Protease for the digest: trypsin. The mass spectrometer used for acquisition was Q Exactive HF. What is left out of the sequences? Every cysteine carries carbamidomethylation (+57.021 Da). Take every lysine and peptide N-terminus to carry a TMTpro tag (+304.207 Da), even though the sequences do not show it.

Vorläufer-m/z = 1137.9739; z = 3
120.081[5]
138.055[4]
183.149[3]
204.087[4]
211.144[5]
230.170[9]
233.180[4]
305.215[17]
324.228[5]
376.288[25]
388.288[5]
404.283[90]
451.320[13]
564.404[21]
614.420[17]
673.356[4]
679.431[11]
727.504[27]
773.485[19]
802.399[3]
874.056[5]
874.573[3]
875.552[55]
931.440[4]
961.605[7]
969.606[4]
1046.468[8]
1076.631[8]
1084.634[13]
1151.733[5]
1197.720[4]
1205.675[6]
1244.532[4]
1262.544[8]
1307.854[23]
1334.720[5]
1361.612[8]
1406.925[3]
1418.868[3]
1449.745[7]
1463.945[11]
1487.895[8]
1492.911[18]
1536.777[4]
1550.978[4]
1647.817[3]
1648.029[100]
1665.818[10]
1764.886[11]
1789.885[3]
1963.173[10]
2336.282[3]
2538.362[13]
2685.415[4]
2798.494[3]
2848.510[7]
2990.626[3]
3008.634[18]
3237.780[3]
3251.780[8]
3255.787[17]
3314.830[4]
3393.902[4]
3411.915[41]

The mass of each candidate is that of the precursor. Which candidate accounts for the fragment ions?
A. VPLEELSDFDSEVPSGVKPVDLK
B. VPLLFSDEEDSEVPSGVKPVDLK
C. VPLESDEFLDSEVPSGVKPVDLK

Option B.

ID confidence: 99%
Interpreted peaks:
mz,ion
451.320,y1
564.404,y2
679.431,y3
875.552,y5
1307.854,y6
1406.925,y7
1463.945,y8
1550.978,y9
1648.029,y10
874.056,y11 2+
1963.173,y13
2336.282,y16
2538.362,y18
2685.415,y19
2798.494,y20
3008.634,y22
404.283,b1
614.420,b3
727.504,b4
874.573,b5
961.605,b6
1076.631,b7
1205.675,b8
1334.720,b9
1449.745,b10
1536.777,b11
1665.818,b12
1764.886,b13
2848.510,b21
2990.626,y22-H2O
1647.817,b12-H2O
376.288,a1
3411.915,precursor
183.149,internal PL-CO
211.144,internal PL
324.228,internal PLL
673.356,internal PLLFSD
773.485,internal PSGVK
120.081,imm. F
305.215,intact tag